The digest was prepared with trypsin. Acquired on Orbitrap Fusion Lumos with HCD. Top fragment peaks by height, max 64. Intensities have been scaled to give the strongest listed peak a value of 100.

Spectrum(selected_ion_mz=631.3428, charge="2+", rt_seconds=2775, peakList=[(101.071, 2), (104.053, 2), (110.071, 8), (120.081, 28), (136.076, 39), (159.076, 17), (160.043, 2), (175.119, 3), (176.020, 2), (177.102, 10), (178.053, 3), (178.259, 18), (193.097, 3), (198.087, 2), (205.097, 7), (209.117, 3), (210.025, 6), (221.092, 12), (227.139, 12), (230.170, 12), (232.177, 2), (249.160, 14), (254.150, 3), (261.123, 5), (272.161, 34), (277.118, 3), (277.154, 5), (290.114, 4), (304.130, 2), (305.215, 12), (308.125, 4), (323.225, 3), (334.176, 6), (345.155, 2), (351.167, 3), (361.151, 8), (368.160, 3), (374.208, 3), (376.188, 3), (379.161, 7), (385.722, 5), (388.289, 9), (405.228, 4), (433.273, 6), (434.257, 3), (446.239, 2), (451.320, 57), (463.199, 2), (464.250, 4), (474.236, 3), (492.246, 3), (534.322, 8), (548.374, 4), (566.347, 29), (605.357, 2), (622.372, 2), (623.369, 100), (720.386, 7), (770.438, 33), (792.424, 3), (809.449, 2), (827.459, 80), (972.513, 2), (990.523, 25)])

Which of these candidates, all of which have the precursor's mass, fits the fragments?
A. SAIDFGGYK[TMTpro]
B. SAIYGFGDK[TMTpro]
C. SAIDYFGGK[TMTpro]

B, sequence SAIYGFGDK[TMTpro].

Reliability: 99%
Labelled peaks:
120.081 → imm. F
136.076 → imm. Y
159.076 → b2
177.102 → internal-GF-CO
193.097 → internal-YG-CO
205.097 → internal-GF
221.092 → internal-YG
249.160 → internal-IY-CO
254.150 → b3-H2O
272.161 → b3
277.154 → internal-IY
305.215 → tag ion
334.176 → internal-IYG
368.160 → internal-YGF
385.722 → y4 2+
405.228 → y5-H2O 2+
451.320 → y1
464.250 → a5
474.236 → b5-H2O
492.246 → b5
566.347 → y2
605.357 → y3-H2O
623.369 → y3
770.438 → y4
809.449 → y5-H2O
827.459 → y5
972.513 → y6-H2O
990.523 → y6